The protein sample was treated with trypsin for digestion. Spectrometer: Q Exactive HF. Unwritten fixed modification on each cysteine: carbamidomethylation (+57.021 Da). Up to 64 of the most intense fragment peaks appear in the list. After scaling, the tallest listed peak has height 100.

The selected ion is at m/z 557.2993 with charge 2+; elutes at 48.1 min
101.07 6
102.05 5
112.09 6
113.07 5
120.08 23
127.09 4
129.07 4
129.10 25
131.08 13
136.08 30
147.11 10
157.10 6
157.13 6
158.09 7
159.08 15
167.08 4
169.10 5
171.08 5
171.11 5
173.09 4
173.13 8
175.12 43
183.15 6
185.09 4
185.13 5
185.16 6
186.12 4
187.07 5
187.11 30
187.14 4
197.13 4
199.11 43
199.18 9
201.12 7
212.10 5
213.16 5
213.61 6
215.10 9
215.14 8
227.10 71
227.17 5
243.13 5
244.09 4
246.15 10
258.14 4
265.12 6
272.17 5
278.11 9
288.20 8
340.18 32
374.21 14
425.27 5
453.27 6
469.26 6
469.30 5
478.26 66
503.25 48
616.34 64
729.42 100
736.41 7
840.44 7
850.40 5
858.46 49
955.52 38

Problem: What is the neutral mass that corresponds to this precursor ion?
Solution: 1112.584 Da; that is (m/z − 1.00728) times 2.

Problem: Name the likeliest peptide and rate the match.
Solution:
1. ASPQ(deam)LLEQAR: 99%

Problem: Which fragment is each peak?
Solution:
ion	m/z
Q immonium	101.07
E immonium	102.05
R-NH3 immonium	112.09
a2+	131.08
internal SP-CO	157.10
y1-NH3+	158.09
b2+	159.08
internal SP-H2O	167.08
y1+	175.12
internal SP	185.09
internal PQ(deam)-CO	199.11
internal LL-CO	199.18
internal Q(deam)L-CO	215.14
internal PQ(deam)	227.10
internal LL	227.17
internal Q(deam)L	243.13
y2+	246.15
internal PQ(deam)L	340.18
y3+	374.21
internal PQ(deam)LL	453.27
y8-H2O++	469.26
y8++	478.26
y4+	503.25
y5+	616.34
y6+	729.42
y7+	858.46
y8+	955.52

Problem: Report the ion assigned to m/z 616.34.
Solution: m/z 616.34 is due to y5+, that is, the last 5 residues (LEQAR), charge 1+.